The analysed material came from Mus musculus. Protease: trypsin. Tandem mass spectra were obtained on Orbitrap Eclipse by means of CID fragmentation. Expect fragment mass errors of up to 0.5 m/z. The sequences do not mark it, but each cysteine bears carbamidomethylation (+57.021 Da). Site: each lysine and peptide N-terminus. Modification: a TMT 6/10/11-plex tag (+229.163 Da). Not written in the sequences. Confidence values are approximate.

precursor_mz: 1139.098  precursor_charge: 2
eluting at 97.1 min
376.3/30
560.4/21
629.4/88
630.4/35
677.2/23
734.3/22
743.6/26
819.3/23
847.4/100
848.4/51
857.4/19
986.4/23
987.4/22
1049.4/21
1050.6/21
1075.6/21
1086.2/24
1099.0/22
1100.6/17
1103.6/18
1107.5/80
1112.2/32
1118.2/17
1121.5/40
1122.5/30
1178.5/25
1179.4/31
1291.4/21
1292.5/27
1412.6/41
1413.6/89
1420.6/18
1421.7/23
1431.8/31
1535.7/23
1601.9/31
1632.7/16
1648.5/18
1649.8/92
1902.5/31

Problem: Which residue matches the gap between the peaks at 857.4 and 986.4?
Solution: Gap of 129.0 observed, consistent with residue mass 129.0 for glutamate (E).

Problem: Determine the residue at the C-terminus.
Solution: It is lysine (K).

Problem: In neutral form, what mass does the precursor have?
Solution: Neutral mass = 2 × (m/z − 1.00728) = 2276.181 Da.

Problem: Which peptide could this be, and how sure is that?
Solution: GFNEGLW[Oxidation]EIENNPGVK (fairly confident, 90%)

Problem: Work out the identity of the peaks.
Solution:
376.3  y1
629.4  y4
630.4  y4 13C
677.2  b4
734.3  b5
743.6  y5
819.3  a6
847.4  b6
848.4  b6 13C
857.4  y6
986.4  y7
1049.4  b7
1178.5  b8
1291.4  b9
1420.6  b10

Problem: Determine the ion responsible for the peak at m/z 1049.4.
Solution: It is b7 at m/z 1049.4: the first 7 residues (GFNEGLW), charge 1+.

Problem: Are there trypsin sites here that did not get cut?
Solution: Missed cleavages: none.

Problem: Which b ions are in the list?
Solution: b4, b5, b6, b7, b8, b9 and b10.